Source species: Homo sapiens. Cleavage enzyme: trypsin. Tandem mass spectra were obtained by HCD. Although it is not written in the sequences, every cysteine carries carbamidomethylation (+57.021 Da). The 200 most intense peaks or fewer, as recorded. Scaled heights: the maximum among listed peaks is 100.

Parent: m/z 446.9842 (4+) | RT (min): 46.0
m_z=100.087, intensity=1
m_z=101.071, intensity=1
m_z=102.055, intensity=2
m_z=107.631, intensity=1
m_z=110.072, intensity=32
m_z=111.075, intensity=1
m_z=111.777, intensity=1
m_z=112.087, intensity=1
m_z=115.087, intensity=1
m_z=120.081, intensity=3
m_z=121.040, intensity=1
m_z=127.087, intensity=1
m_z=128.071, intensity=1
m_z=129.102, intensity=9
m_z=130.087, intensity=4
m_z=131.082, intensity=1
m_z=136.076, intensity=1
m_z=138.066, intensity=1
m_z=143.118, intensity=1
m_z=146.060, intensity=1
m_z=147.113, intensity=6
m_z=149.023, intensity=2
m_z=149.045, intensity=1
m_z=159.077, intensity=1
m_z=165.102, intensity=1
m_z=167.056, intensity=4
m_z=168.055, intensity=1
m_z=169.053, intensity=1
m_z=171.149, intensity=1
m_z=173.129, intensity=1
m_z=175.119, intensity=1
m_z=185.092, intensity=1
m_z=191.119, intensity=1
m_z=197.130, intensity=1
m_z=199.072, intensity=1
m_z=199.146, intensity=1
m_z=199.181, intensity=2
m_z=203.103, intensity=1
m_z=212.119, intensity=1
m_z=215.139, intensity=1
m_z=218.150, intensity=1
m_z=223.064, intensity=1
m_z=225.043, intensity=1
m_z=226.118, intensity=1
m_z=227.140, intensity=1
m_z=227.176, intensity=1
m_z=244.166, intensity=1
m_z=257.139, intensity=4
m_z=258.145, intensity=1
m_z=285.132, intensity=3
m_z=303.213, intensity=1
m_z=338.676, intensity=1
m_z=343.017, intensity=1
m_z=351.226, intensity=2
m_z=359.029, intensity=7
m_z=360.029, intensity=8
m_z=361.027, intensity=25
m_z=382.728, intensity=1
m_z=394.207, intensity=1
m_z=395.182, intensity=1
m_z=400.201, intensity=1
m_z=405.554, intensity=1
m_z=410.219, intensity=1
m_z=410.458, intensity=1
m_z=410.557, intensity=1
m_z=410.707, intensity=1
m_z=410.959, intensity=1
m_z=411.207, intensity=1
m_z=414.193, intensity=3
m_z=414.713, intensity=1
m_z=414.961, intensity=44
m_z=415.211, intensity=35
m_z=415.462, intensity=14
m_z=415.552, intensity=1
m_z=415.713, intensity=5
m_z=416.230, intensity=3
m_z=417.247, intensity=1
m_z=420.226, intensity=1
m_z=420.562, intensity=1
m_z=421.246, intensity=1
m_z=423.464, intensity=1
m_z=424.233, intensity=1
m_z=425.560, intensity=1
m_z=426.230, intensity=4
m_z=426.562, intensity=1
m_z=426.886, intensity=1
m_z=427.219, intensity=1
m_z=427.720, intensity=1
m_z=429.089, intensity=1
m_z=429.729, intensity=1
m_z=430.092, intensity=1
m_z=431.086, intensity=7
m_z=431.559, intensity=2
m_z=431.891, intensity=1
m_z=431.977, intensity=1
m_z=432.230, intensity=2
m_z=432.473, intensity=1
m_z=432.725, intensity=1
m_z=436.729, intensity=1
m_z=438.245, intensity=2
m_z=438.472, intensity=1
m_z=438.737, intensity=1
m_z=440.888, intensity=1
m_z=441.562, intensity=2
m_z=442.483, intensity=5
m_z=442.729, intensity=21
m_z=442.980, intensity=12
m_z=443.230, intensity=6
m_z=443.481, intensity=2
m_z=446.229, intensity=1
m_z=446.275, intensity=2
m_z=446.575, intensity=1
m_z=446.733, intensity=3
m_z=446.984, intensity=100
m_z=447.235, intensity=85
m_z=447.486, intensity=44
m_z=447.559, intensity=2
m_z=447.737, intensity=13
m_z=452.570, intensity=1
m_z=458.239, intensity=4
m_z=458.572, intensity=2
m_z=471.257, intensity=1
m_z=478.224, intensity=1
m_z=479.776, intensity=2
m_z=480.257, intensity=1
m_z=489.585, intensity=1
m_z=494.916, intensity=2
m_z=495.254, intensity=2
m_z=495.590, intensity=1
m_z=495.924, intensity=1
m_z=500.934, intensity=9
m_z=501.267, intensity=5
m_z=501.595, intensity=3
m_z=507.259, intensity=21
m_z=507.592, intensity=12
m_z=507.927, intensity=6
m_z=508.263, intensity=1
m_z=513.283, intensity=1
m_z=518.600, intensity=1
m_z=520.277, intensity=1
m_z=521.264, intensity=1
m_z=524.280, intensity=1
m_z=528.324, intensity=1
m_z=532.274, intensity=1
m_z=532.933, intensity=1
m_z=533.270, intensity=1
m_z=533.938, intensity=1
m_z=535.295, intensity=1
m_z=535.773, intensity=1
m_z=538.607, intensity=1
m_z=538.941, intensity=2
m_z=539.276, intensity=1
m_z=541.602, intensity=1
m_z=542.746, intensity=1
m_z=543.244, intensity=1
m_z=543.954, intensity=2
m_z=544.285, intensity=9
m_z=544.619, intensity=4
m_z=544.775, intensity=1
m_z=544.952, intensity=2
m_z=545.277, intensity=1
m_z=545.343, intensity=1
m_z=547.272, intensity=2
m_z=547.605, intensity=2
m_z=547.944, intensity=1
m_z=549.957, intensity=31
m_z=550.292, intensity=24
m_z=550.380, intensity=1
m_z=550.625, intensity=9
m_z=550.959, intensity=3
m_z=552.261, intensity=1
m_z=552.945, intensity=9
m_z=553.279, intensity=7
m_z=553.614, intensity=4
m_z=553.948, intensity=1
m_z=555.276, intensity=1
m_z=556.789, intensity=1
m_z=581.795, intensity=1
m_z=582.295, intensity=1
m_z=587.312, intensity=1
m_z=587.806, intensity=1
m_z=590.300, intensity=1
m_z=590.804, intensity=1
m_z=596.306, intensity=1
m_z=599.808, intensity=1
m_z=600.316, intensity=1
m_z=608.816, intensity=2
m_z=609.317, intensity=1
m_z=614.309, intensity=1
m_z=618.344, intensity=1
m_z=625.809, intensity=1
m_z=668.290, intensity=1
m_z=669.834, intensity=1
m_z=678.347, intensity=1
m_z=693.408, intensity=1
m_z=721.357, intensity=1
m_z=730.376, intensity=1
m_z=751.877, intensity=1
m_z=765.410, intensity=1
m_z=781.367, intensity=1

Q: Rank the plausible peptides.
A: HFQREEQERLERK
Probability correct: 99%

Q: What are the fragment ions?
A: 147.113 [y1], 303.213 [y2], 545.343 [y4], 351.226 [y5++], 479.776 [y7++], 608.816 [y9++], 500.934 [y11+++], 549.957 [y12+++], 285.132 [b2], 414.193 [b6++], 478.224 [b7++], 542.746 [b8++], 494.916 [b11+++], 129.102 [y1-H2O], 130.087 [y1-NH3], 471.257 [y7-NH3++], 535.295 [y8-H2O++], 599.808 [y9-H2O++], 678.347 [y10-NH3++], 395.182 [b3-H2O], 552.261 [b4-NH3], 257.139 [a2], 442.483 [prec-H2O++++], 442.729 [prec-NH3++++], 446.984 [prec++++], 101.071 [immonium Q], 102.055 [immonium E], 110.072 [immonium H], 112.087 [immonium R-NH3], 120.081 [immonium F], 111.075 [immonium H iso1], 258.145 [a2 iso1], 442.980 [prec-NH3++++ iso1], 443.230 [prec-NH3++++ iso2], 443.481 [prec-NH3++++ iso3], 447.235 [prec++++ iso1], 447.486 [prec++++ iso2], 447.737 [prec++++ iso3], 495.254 [b11+++ iso1], 495.590 [b11+++ iso2], 495.924 [b11+++ iso3], 501.267 [y11+++ iso1], 543.244 [b8++ iso1], 550.292 [y12+++ iso1], 550.625 [y12+++ iso2], 550.959 [y12+++ iso3], 609.317 [y9++ iso1]